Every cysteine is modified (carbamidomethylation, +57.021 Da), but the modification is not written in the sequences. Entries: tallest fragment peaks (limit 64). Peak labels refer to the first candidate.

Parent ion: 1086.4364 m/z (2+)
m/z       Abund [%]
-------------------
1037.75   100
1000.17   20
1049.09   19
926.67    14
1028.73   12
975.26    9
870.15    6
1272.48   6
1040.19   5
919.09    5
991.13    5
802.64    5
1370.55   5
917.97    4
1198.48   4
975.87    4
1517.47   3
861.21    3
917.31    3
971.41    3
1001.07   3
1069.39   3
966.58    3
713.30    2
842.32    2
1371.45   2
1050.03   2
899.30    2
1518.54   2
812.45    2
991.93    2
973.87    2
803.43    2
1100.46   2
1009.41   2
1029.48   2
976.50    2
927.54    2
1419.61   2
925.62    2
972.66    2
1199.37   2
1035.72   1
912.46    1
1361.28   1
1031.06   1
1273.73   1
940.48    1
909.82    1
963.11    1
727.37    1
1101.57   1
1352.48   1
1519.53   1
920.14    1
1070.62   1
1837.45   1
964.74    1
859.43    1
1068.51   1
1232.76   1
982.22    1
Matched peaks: 917.31 y8; 1069.39 b8; 1198.48 b9; 1370.55 b11; 1517.47 b12; 975.26 b16++; 1049.09 b17++; 899.30 y8-H2O; 713.30 b6-H3PO4; 842.32 b7-H3PO4; 971.41 b8-H3PO4; 1100.46 b9-H3PO4; 1272.48 b11-H3PO4; 1419.61 b12-H3PO4; 812.45 b14-H3PO4++; 870.15 b15-H3PO4++; 926.67 b16-H3PO4++; 1000.17 b17-H3PO4++; 1037.75 precursor-H3PO4++; 1101.57 b9-H3PO4 iso1; 1199.37 b9 iso1; 1371.45 b11 iso1; 1518.54 b12 iso1
Candidate: KKEES[Phospho]EEEEGDFGFDLFG [firm, 99%]
PTMs: phosphorylation on S5
Elemental formula: C92H131N20O39P
Intensity explained: 71%
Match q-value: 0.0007
Neutral mass: 2170.858 Da
Order taken from the database: K1-E8, G13-L16

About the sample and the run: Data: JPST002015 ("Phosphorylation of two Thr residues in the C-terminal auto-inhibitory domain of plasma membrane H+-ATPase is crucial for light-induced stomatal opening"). Species sampled: Arabidopsis thaliana. Conditions of this sample: material: guard cell protoplasts; extract: phosphopeptides (HAMMOC enrichment). Digest: trypsin. Analysis was carried out on LTQ Orbitrap. The fragment scans are low resolution (about ±0.5 m/z).